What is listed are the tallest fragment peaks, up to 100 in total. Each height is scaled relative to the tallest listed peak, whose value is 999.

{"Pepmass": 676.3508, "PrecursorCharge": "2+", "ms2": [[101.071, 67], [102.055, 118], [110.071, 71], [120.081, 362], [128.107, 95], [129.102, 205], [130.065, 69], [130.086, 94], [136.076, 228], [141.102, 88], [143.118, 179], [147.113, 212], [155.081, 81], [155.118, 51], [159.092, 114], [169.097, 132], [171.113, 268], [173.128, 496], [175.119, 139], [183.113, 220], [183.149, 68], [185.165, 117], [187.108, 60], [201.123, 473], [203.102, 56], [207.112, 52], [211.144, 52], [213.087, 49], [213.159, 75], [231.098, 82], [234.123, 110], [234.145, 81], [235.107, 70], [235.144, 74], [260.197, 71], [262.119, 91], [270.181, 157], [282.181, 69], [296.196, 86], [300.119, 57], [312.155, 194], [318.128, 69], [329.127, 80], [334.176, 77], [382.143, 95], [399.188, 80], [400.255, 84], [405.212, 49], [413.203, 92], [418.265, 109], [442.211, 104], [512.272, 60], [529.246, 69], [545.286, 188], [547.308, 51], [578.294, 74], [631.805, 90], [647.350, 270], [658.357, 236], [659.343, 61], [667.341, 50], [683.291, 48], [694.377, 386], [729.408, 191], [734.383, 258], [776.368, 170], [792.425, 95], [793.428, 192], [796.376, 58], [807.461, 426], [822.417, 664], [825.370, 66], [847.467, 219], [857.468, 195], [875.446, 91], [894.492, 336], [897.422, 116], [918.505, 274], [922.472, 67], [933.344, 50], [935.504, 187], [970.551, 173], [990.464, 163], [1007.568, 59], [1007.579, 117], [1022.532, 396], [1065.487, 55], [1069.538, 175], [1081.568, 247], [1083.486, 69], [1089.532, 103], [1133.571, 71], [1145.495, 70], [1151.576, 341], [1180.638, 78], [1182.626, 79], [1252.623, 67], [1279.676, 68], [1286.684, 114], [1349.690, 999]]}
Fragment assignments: y1 +K 147.113, y2 +S 234.145, y4 +AL 418.265, y5 +C[+57.0215] 578.294, y7 +FP 822.417, y8 +L 935.504, y9 +S 1022.532, y10 +E 1151.576, y11 +T 1252.623, b2 +VT 201.123, y1-H2O 129.102, y1-NH3 130.086, y4-H2O 400.255, y10-H2O 1133.571, b2-H2O 183.113, b3-H2O 312.155, b4-H2O 399.188, b5-H2O 512.272, b6-H2O 659.343, a2 173.128, precursor-H2O^2 667.341, TES-H2O internal 300.119, TES internal 318.128, PC[+57.0215]A internal 329.127, PC[+57.0215]AL internal 442.211, PC[+57.0215]ALS internal 529.246, immonium E 102.055, immonium F 120.081
Plausible peptides: {"VTESLFPC[+57.0215]ALSK": "confident, 99%"}
Modified residues: carbamidomethylation on C8 | Precursor error: +1.3 ppm | Explained intensity: 34%

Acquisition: Sample: Nicotiana benthamiana. Experimental condition: material: leaf nuclear fractions and isolated Cajal bodies; extract: fluorescence-activated sorted nuclei and particles, crosslink reversed; method: label-free, Orbitrap Exploris 480, top20 HCD; pooled peak list. The peptides come from proteins digested with trypsin. Fragment m/z values are singly charged equivalents where a charge could be assigned, and as recorded otherwise.